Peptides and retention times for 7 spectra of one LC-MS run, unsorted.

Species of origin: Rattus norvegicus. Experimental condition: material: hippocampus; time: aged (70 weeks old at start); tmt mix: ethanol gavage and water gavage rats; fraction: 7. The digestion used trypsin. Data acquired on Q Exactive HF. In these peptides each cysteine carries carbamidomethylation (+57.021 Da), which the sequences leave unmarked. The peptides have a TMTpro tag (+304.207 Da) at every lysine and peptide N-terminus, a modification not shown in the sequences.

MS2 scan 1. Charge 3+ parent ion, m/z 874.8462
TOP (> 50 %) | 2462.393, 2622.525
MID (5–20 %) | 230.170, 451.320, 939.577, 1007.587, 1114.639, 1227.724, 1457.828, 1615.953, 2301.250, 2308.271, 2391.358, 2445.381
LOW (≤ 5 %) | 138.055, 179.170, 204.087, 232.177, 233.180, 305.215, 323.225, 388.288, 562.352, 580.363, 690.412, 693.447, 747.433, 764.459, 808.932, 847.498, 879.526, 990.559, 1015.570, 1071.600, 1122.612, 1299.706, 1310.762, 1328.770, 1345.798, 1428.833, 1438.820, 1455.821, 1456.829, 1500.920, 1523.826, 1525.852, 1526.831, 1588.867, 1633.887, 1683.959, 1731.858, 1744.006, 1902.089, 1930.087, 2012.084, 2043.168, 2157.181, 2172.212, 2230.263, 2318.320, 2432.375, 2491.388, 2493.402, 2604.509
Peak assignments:
451.32: y1
580.36: y2
693.45: y3
879.53: y4
1007.59: y5
1122.61: y6
1683.96: y8
939.58: b3
1500.92: b5
1615.95: b6
1744.01: b7
1930.09: b8
2043.17: b9
2172.21: b10
562.35: y2-H2O
990.56: y5-NH3
1902.09: a8
2622.53: precursor
305.22: cleaved tag
Call: SKDKEDQWLEK (high, 99%)
Eluted at 49.3 min

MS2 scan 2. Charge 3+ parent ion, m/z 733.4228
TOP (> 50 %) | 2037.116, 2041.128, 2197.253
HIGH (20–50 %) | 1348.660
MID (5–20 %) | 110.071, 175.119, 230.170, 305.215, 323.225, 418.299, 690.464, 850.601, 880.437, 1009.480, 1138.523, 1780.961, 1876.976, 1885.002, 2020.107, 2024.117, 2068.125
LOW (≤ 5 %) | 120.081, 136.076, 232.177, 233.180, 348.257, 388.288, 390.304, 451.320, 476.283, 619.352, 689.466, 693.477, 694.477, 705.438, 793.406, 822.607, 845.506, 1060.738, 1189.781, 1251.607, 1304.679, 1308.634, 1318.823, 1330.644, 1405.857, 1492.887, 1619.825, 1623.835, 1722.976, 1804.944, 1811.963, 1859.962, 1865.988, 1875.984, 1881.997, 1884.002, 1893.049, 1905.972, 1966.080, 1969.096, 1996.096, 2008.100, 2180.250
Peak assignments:
175.12: y1
476.28: y4
793.41: y7
880.44: y8
1009.48: y9
1138.52: y10
1251.61: y11
1348.66: y12
1780.96: y13
418.30: b1
850.60: b2
1060.74: b4
1189.78: b5
1318.82: b6
1405.86: b7
1492.89: b8
1722.98: b10
1330.64: y12-H2O
1893.05: b12-H2O
390.30: a1
822.61: a2
305.22: cleaved tag
Call: LKPLEESSTETSLR (high, 99%)
Eluted at 53.5 min

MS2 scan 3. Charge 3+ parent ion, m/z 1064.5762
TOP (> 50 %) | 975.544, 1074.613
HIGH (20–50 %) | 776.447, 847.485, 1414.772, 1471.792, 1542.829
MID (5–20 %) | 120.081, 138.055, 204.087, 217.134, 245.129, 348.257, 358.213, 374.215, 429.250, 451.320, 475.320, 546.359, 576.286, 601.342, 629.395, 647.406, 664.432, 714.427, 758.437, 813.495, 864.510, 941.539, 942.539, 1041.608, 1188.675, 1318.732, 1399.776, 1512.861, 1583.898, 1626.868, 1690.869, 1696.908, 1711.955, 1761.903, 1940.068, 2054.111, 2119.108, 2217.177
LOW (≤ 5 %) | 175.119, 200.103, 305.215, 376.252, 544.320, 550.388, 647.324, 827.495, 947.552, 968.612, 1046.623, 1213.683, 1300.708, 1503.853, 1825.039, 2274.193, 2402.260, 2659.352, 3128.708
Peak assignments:
175.12: y1
374.22: y4
544.32: y6
601.34: y7
714.43: y8
813.50: y9
942.54: y10
1041.61: y11
1188.68: y12
1414.77: y14
1471.79: y15
1542.83: y16
2217.18: y22
376.25: b1
475.32: b2
546.36: b3
647.41: b4
776.45: b5
847.49: b6
975.54: b7
1074.61: b8
1318.73: b10
1696.91: y18-CH4SO
2054.11: y21-CH4SO
629.40: b4-H2O
758.44: b5-H2O
348.26: a1
947.55: a7
1046.62: a8
200.10: internal-AQ
217.13: internal-PF-CO
245.13: internal-PF
358.21: internal-PFL
429.25: internal-PFLA
576.29: internal-PFLAM[+15.9949]
647.32: internal-PFLAM[+15.9949]A
120.08: immonium F
305.22: cleaved tag
Call: AVATEAQVPFLAM[+15.9949]AGPEFVEVIGGLGAAR (high, 99%)
Eluted at 105.4 min

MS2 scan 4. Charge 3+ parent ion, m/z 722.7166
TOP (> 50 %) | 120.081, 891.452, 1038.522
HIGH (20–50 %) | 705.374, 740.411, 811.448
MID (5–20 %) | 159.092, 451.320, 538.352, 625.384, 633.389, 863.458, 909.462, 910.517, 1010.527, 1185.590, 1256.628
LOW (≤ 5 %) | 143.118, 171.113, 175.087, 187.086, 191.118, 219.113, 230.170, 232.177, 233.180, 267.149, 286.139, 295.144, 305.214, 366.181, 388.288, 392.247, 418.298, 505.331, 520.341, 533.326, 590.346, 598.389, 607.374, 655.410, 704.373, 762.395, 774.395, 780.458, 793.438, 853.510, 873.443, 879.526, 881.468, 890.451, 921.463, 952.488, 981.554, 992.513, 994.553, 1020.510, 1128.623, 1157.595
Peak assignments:
451.32: y1
538.35: y2
625.38: y3
740.41: y4
811.45: y5
910.52: y6
981.55: y7
1128.62: y8
418.30: b1
533.33: b2
590.35: b3
705.37: b4
891.45: b5
1038.52: b6
1185.59: b7
1256.63: b8
520.34: y2-H2O
607.37: y3-H2O
793.44: y5-H2O
873.44: b5-H2O
1020.51: b6-H2O
505.33: a2
863.46: a5
1010.53: a6
1157.60: a7
143.12: internal-AV-CO
171.11: internal-AV
191.12: internal-FA-CO
219.11: internal-FA
267.15: internal-FF-CO
286.14: internal-VAD
295.14: internal-FF
366.18: internal-FFA
120.08: immonium F
159.09: immonium W
305.21: cleaved tag
Call: IDGDWFFAVADSSK (high, 99%)
Eluted at 96.9 min

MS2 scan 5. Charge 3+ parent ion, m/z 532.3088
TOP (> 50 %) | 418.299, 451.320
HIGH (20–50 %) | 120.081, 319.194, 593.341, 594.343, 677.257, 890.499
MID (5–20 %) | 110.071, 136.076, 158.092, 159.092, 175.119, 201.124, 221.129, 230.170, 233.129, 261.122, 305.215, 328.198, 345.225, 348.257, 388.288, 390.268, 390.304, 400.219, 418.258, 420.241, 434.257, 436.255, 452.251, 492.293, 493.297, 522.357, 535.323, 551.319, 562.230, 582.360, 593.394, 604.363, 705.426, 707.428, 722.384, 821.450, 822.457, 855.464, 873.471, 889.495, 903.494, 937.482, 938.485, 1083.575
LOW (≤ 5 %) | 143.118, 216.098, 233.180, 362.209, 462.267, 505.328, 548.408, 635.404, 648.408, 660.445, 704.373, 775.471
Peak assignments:
175.12: y1
345.23: y3
492.29: y4
593.34: y5
821.45: y7
418.30: b1
889.50: b5
158.09: y1-NH3
328.20: y3-NH3
390.30: a1
362.21: internal-ITF
120.08: immonium F
305.22: cleaved tag
Call: LLQDDITFGLR (high, 99%)
Eluted at 88.8 min

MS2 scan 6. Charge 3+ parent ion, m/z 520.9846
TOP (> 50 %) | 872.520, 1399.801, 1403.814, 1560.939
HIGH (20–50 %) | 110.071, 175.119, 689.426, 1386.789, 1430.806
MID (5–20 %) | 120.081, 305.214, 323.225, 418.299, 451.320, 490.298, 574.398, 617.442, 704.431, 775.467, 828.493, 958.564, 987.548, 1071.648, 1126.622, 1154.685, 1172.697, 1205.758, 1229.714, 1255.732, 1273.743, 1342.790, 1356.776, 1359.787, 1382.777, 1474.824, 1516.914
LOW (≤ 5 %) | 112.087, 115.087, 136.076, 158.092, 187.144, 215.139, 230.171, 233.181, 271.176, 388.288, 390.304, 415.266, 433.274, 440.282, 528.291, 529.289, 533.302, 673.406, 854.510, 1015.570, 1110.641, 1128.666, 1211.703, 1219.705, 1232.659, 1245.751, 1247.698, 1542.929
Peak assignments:
175.12: y1
490.30: y4
704.43: y6
775.47: y7
872.52: y8
987.55: y9
418.30: b1
574.40: b2
689.43: b3
958.56: b6
1071.65: b7
1172.70: b8
1273.74: b9
158.09: y1-NH3
271.18: y2-NH3
854.51: y8-H2O
1126.62: y10-NH3
1154.69: b8-H2O
1255.73: b9-H2O
390.30: a1
1245.75: a9
1560.94: precursor
112.09: immonium R-NH3
305.21: cleaved tag
Call: LRDPATITTLR (high, 99%)
Eluted at 49.3 min

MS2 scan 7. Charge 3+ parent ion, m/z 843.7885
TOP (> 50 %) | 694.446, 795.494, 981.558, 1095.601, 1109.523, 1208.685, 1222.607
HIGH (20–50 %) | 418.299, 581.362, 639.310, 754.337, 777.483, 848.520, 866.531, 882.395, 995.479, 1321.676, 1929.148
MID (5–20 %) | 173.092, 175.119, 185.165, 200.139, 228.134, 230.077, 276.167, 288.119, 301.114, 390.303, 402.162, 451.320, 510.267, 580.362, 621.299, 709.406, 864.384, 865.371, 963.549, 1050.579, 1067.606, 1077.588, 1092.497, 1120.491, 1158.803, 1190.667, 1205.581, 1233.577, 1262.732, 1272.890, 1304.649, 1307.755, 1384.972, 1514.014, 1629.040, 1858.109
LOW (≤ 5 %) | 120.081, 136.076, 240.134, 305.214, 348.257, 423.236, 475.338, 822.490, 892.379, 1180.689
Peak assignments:
175.12: y1
276.17: y2
423.24: y3
510.27: y4
639.31: y5
754.34: y6
882.40: y7
995.48: y8
1109.52: y9
1222.61: y10
1321.68: y11
418.30: b1
581.36: b2
694.45: b3
795.49: b4
866.53: b5
981.56: b6
1095.60: b7
1208.69: b8
1307.76: b9
621.30: y5-H2O
864.38: y7-H2O
865.37: y7-NH3
1092.50: y9-NH3
1205.58: y10-NH3
1304.65: y11-NH3
777.48: b4-H2O
848.52: b5-H2O
963.55: b6-H2O
1077.59: b7-H2O
1190.67: b8-H2O
390.30: a1
1067.61: a7
1180.69: a8
173.09: internal-TA
200.14: internal-NL-CO
228.13: internal-NL
230.08: internal-DN
288.12: internal-TAD
301.11: internal-ADN
402.16: internal-TADN
120.08: immonium F
136.08: immonium Y
305.21: cleaved tag
Call: IYLTADNLVLNLQDESFTR (high, 99%)
Eluted at 99.5 min